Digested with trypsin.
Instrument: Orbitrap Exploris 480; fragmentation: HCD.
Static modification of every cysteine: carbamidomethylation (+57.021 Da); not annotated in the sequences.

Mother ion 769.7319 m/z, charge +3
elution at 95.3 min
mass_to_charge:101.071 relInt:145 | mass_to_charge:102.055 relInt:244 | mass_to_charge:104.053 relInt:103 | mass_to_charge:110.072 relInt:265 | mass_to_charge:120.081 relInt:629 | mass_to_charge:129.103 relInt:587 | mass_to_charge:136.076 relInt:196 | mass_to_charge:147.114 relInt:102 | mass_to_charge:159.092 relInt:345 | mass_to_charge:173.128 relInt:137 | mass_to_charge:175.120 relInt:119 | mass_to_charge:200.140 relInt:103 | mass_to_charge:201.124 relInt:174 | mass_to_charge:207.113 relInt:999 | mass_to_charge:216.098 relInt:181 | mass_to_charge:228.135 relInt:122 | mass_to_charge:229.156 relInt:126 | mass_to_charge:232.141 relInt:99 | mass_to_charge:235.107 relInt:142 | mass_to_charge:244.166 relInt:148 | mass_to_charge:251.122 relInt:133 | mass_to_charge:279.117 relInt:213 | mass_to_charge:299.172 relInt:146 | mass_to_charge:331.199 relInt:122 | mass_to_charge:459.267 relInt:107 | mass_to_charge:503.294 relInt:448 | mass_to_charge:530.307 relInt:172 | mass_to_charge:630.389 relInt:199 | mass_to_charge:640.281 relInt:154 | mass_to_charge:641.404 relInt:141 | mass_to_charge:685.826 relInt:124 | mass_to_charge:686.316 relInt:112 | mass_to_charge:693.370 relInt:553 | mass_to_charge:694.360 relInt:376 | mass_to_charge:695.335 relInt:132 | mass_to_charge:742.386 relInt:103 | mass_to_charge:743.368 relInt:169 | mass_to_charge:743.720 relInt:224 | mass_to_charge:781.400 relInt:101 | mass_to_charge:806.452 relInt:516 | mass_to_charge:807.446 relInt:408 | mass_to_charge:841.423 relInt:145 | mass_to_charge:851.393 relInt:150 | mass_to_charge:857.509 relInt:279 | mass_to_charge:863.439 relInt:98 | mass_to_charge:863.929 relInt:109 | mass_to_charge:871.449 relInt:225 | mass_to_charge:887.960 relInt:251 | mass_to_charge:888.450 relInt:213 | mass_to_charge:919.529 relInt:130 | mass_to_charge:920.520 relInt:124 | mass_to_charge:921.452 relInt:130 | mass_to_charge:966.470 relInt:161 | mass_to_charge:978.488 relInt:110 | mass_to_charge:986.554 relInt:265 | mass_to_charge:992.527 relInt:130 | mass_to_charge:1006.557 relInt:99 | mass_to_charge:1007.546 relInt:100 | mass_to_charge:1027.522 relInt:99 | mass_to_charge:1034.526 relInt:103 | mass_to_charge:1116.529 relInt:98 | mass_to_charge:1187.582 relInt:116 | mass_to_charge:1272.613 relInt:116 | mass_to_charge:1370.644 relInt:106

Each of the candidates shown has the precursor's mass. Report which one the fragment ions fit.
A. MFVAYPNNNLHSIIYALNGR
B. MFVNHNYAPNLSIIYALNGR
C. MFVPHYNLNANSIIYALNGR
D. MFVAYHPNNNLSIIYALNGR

Result: C, MFVPHYNLNANSIIYALNGR.

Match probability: 99%
Ions assigned:
* 120.081 = imm(F)
* 693.370 = y6
* 806.452 = y7
* 110.072 = imm(H)
* 279.117 = b2
* 136.076 = imm(Y)
* 530.307 = y5
* 299.172 = internal LNA
* 251.122 = a2
* 919.529 = y8
* 685.826 = b12-H2O++
* 175.120 = y1
* 1187.582 = b10
* 686.316 = b12-NH3++
* 459.267 = y4
* 1370.644 = b12-H2O
* 104.053 = imm(M)
* 232.141 = y2
* 1006.557 = y9
* 1116.529 = b9